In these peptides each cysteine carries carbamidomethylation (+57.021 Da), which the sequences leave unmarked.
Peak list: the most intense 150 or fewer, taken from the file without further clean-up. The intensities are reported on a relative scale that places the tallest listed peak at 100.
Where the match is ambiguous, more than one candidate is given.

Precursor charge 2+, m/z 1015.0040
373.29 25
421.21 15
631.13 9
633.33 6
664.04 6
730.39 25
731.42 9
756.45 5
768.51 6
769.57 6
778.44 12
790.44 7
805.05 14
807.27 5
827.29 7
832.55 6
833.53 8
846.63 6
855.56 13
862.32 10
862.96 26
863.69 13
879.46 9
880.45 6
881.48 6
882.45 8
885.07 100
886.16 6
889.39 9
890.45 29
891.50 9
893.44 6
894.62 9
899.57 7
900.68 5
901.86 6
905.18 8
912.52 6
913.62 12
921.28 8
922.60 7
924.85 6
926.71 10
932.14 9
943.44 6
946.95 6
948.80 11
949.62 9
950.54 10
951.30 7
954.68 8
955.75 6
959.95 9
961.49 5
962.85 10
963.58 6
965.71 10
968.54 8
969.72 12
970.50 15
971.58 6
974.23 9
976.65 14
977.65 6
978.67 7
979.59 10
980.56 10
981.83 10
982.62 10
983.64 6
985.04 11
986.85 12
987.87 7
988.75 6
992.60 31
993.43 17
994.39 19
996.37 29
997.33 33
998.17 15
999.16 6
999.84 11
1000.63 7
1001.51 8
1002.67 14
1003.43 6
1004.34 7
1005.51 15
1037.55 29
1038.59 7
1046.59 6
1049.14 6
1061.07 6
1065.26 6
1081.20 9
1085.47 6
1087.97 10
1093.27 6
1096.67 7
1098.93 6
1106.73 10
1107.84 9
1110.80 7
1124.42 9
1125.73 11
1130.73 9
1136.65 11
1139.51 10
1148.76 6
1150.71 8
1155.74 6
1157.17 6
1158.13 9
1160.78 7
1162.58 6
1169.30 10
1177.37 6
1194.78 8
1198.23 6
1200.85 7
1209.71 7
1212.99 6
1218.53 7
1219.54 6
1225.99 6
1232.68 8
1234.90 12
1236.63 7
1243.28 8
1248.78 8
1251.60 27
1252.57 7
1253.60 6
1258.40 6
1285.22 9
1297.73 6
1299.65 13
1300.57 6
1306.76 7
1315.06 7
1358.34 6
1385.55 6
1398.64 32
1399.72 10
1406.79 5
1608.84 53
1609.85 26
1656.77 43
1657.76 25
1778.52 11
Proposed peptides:
  LFCPIFDVFCPFLPEK [99%]
PTMs: only the fixed ones
Elemental formula: C99H141N19O23S2
Error: +2.2 ppm
Share of listed intensity explained: 37%
Cleavages seen: 11 of 15
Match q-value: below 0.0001
Peak labels: 373.29 y3, 421.21 b3, 633.33 y5, 730.39 y6, 731.42 y6 isotope, 756.45 y12²⁺, 778.44 b6, 805.05 y13²⁺, 885.07 y14²⁺, 890.45 y7, 891.50 y7 isotope, 893.44 b7, 992.60 b8, 993.43 b8 isotope, 1037.55 y8, 1038.59 y8 isotope, 1136.65 y9, 1139.51 b9, 1251.60 y10, 1252.57 y10 isotope, 1299.65 b10, 1300.57 b10 isotope, 1398.64 y11, 1399.72 y11 isotope, 1608.84 y13, 1609.85 y13 isotope, 1656.77 b13, 1657.76 b13 isotope

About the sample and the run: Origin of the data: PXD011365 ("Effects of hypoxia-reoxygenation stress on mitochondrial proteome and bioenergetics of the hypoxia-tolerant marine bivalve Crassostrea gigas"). Sample from Magallana gigas. Recorded for this sample: material: gill mitochondria; extract: phosphoprotein-enriched mitochondrial proteins. The digest was prepared with trypsin. Fragment m/z values are accurate only to about 0.5.